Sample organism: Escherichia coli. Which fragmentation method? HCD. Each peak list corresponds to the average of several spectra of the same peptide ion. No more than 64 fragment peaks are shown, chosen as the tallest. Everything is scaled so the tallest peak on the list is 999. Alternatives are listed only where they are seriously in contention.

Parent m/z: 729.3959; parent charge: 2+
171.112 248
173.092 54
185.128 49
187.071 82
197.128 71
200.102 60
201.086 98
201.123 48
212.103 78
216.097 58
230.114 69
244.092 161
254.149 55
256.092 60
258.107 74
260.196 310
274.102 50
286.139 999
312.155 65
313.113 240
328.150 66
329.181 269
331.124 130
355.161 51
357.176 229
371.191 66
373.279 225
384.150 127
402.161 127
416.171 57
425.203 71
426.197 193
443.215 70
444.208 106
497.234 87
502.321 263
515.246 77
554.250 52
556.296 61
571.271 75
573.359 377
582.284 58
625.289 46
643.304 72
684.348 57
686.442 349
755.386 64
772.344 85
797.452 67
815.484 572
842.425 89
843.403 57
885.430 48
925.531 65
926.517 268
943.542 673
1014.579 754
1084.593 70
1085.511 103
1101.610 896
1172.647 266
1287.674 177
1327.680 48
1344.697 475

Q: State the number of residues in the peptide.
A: Residues: 14.

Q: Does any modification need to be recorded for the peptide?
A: No, nothing to report.

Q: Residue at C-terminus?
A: Lysine [K].

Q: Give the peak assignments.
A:
260.20,y2 +LK
373.28,y3 +I
502.32,y4 +E
573.36,y5 +A
686.44,y6 +L
815.48,y7 +E
943.54,y8 +Q
1014.58,y9 +A
1101.61,y10 +S
1172.65,y11 +A
1287.67,y12 +D
1344.70,y13 +G
171.11,b2 +IG
286.14,b3 +D
357.18,b4 +A
444.21,b5 +S
515.25,b6 +A
643.30,b7 +Q
772.34,b8 +E
885.43,b9 +L
1085.51,b11 +AE
925.53,y8-H2O
926.52,y8-NH3
1084.59,y10-NH3
1327.68,y13-NH3
426.20,b5-H2O
497.23,b6-H2O
625.29,b7-H2O
329.18,a4
173.09,internal-AE-CO
185.13,internal-LA
187.07,internal-DA
200.10,internal-AQ
201.09,internal-AE
212.10,internal-ASA-H2O
230.11,internal-ASA
244.09,internal-GDA
256.09,internal-DAS-H2O
258.11,internal-QE
274.10,internal-DAS
331.12,internal-GDAS
371.19,internal-QEL
416.17,internal-SAQE
443.22,internal-ELAE

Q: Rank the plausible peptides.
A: IGDASAQELAEILK (confident)